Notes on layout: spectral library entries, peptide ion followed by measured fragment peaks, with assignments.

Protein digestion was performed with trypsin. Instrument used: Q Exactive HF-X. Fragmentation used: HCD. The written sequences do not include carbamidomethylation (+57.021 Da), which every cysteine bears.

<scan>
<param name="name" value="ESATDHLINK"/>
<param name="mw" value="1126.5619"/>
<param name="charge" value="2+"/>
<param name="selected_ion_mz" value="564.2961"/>
<mass>101.073 102.057 110.073 120.082 129.068 129.104 130.089 136.078 147.115 171.078 175.122 187.074 189.090 199.075 199.111 199.184 213.089 214.122 226.122 227.106 227.178 244.133 244.168 251.153 253.098 258.113 261.160 270.112 276.171 278.174 300.928 374.243 423.186 436.211 499.773 522.281 531.799 546.292 547.238 554.783 555.292 623.248 624.395 633.288 644.355 651.332 708.344 736.336 739.409 772.448 773.336 774.360 796.434 797.440 807.414 840.464 850.415 871.411 876.441 900.503 902.388 911.497 913.449 1029.557</mass>
<ab>0.151 0.302 0.678 0.108 0.213 1.000 0.295 0.492 0.471 0.112 0.497 0.149 0.138 0.182 0.295 0.472 0.130 0.170 0.192 0.261 0.128 0.140 0.108 0.108 0.140 0.241 0.337 0.111 0.395 0.116 0.124 0.125 0.150 0.168 0.180 0.135 0.130 0.161 0.309 0.111 0.621 0.119 0.177 0.112 0.299 0.111 0.462 0.167 0.110 0.139 0.203 0.142 0.109 0.128 0.200 0.121 0.115 0.236 0.117 0.221 0.394 0.119 0.130 0.131</ab>
<ion>"" "a1" "immonium H" "" "" "y1-H2O" "y1-NH3" "" "y1" "" "" "" "a2" "b2-H2O" "" "" "" "" "" "" "" "y2-NH3" "" "" "" "" "y2" "b3-H2O" "" "" "" "y3" "" "" "y9 2+" "" "" "" "" "" "p-H2O 2+" "b6-H2O" "y5" "" "" "" "" "b7-H2O" "y6" "" "" "" "" "" "" "y7" "" "" "" "" "" "y8" "" ""</ion>
</scan>
Reliability: very strong

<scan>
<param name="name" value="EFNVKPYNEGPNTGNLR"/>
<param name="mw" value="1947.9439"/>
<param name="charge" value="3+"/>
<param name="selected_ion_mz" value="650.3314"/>
<mass>102.057 120.083 127.089 129.104 136.078 155.084 175.122 186.126 212.106 214.121 231.116 233.132 244.096 249.127 259.111 261.127 262.121 277.122 288.207 302.102 373.156 375.172 377.210 377.703 386.215 391.166 402.251 405.720 406.215 414.726 427.201 444.230 459.274 461.730 462.239 472.225 486.244 490.236 503.269 504.208 560.323 561.240 615.288 632.311 656.358 657.340 657.821 666.329 672.310 674.368 689.336 721.375 721.870 730.378 754.398 771.421 811.418 828.442 836.935 860.442 939.475 957.481 974.487 1331.653</mass>
<ab>0.338 0.275 0.133 0.655 0.110 0.099 0.200 0.228 0.168 0.123 0.533 0.142 0.112 0.836 0.272 0.086 0.077 0.193 0.091 0.103 0.935 0.147 0.237 0.394 0.767 0.253 0.079 0.120 0.161 0.179 0.104 0.438 0.635 0.084 0.102 0.293 0.104 0.110 0.136 0.130 0.594 0.086 0.105 0.247 0.086 0.242 0.079 0.146 0.099 0.556 0.189 0.097 0.162 0.313 0.206 1.000 0.124 0.744 0.123 0.125 0.067 0.193 0.101 0.223</ab>
<ion>"a1" "immonium F" "internal-GP-CO" "" "immonium Y" "internal-GP" "y1" "internal-NV-CO" "internal-PN" "internal-NV" "" "internal-PY-CO" "internal-NE" "a2" "b2-H2O" "internal-PY" "internal-FN" "b2" "y2" "" "b3-H2O" "internal-PYN" "y7-H2O 2+" "y7-NH3 2+" "y7 2+" "b3" "y3" "y8-H2O 2+" "y8-NH3 2+" "y8 2+" "" "" "y4" "" "a4" "b4-H2O" "" "b4" "internal-KPYN" "" "y5" "internal-PYNEG" "" "" "y6-H2O" "y6-NH3" "y12-NH3 2+" "y12 2+" "" "y6" "" "y13-H2O 2+" "y13-NH3 2+" "y13 2+" "y7-NH3" "y7" "y8-NH3" "y8" "y15 2+" "b7-H2O" "y9-H2O" "y9" "b8-H2O" "y12"</ion>
</scan>
Reliability: very strong

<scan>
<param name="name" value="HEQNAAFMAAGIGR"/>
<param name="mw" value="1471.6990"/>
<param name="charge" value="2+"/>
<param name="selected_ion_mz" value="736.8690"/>
<mass>110.073 129.104 133.045 138.068 147.115 168.141 172.074 175.122 186.090 204.137 215.143 221.108 230.081 232.144 239.117 249.102 267.112 285.160 294.185 319.166 343.113 344.187 354.145 361.119 377.162 378.156 393.256 395.173 401.071 402.251 443.257 459.307 473.291 481.224 509.218 522.301 544.328 545.323 552.260 580.255 637.326 651.288 675.370 706.896 715.408 718.859 719.342 727.864 728.361 798.363 822.440 893.479 929.400 948.518 964.514 1000.444 1078.561 1089.593 1131.555 1188.631 1189.601 1206.621 1335.666 1346.641</mass>
<ab>0.907 0.120 0.054 0.049 0.064 0.083 0.065 0.130 0.037 0.087 0.056 0.051 0.044 0.091 0.314 0.219 1.000 0.066 0.113 0.068 0.035 0.143 0.035 0.036 0.275 0.039 0.055 0.099 0.046 0.100 0.079 0.048 0.091 0.035 0.109 0.059 0.155 0.038 0.051 0.151 0.037 0.106 0.187 0.054 0.042 0.082 0.143 0.163 0.244 0.057 0.298 0.323 0.035 0.058 0.196 0.035 0.342 0.039 0.035 0.041 0.129 0.689 0.293 0.054</ab>
<ion>"immonium H" "" "" "" "" "" "" "y1" "internal-NA" "" "" "" "" "y2" "a2" "b2-H2O" "b2" "" "" "" "" "" "" "" "b3-H2O" "" "" "b3" "" "y4" "" "" "y5" "a4" "b4" "" "y6" "" "a5" "b5" "" "b6" "y7" "" "" "" "" "p-H2O 2+" "p-NH3 2+" "b7" "y8" "y9" "b8" "" "y10" "b9" "y11" "" "" "" "y12-NH3" "y12" "y13" ""</ion>
</scan>
Reliability: very strong

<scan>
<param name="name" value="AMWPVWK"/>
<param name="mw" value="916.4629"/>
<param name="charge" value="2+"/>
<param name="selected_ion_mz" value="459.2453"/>
<mass>104.055 120.083 123.119 127.089 129.104 130.067 130.088 132.083 133.088 143.120 147.115 155.083 159.094 169.136 170.063 173.130 175.092 177.114 186.061 187.089 187.147 197.131 199.183 200.142 201.126 202.110 203.088 215.142 217.043 228.138 233.168 256.149 265.165 273.161 284.143 286.158 288.173 290.136 298.160 300.947 315.187 316.169 318.131 333.197 335.693 349.691 358.206 365.203 383.213 401.221 432.267 476.264 511.308 529.321 541.297 567.302 569.296 587.304 690.372 697.392 698.382 699.376 715.402 846.437</mass>
<ab>0.065 0.052 0.023 0.915 0.052 0.043 0.041 0.056 0.134 0.037 0.094 0.025 1.000 0.046 0.106 0.018 0.716 0.037 0.026 0.045 0.029 0.087 0.030 0.027 0.040 0.025 0.162 0.018 0.018 0.020 0.033 0.037 0.030 0.095 0.049 0.022 0.026 0.081 0.031 0.029 0.045 0.039 0.060 0.476 0.055 0.098 0.059 0.040 0.206 0.024 0.075 0.018 0.017 0.710 0.026 0.034 0.058 0.024 0.030 0.086 0.066 0.018 0.515 0.024</ab>
<ion>"immonium M" "" "" "" "y1-H2O" "" "y1-NH3" "" "" "" "y1" "" "immonium W" "internal-PV-CO" "" "" "a2" "" "" "" "" "internal-PV" "" "" "" "" "b2" "" "" "" "" "internal-WP-CO" "y4 2+" "" "internal-WP" "internal-VW" "" "internal-MW-CO" "" "" "y2-H2O" "y2-NH3" "internal-MW" "y2" "" "y5-NH3 2+" "y5 2+" "" "internal-WPV" "" "y3" "" "y4-H2O" "y4" "" "" "internal-WPVW" "" "" "" "y5-NH3" "" "y5" "y6"</ion>
</scan>
Reliability: very strong

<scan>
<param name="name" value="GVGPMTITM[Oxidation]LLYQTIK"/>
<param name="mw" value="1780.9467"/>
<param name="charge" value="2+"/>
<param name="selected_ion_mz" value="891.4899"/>
<mass>104.055 120.083 129.104 147.115 155.083 170.877 174.978 175.122 178.749 201.127 233.133 286.126 300.945 312.141 361.249 366.219 369.164 414.222 420.286 432.224 442.218 482.244 489.311 525.254 563.265 638.345 652.376 729.407 765.458 766.450 804.447 813.456 823.394 827.470 878.540 937.424 1062.628 1126.643 1239.709 1340.770</mass>
<ab>0.309 0.618 0.269 0.219 0.281 0.140 0.165 0.284 0.146 0.236 0.147 0.165 1.000 0.234 0.261 0.244 0.209 0.194 0.363 0.228 0.301 0.218 0.319 0.204 0.313 0.194 0.483 0.190 0.345 0.196 0.276 0.189 0.412 0.847 0.199 0.190 0.380 0.879 0.389 0.460</ab>
<ion>"immonium M" "" "a2" "y1" "" "" "" "" "" "" "" "internal-GPM" "" "" "y3" "" "" "a5" "" "" "b5" "" "y4" "b6-H2O" "" "b7-H2O" "y5" "" "y6" "" "y14-H2O 2+" "y14 2+" "" "" "y7" "" "y9-CH4SO" "y9" "y10" "y11"</ion>
</scan>
Reliability: very strong